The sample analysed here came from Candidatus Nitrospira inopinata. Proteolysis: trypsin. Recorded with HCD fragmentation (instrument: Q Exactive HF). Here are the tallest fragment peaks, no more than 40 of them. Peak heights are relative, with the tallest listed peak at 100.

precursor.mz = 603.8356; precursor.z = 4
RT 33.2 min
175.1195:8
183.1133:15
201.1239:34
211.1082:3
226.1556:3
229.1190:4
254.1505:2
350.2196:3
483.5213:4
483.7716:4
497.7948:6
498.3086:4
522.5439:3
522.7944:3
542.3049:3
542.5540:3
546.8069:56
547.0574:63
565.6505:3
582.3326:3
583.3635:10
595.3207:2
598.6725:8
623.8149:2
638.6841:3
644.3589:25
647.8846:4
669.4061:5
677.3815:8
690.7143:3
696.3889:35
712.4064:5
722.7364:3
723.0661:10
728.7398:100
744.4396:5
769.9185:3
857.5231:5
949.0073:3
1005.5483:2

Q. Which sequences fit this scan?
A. EVPGVHVRDEEGLGIRPNIGIR
P(correct): 0.99

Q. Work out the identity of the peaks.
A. y1 = 175.1195; a2 = 201.1239; b2-H2O = 211.1082; b2 = 229.1190; int(VPG) = 254.1505; y9++ = 498.3086; y19++++ = 522.5439; y19++++ iso1 = 522.7944; y20++++ = 546.8069; y20++++ iso1 = 547.0574; y15+++ = 565.6505; y11++ = 583.3635; y16+++ = 598.6725; y17+++ = 644.3589; y12++ = 647.8846; y6 = 669.4061; y18+++ = 677.3815; y19+++ = 696.3889; y13++ = 712.4064; y20+++ = 728.7398; y14++ = 769.9185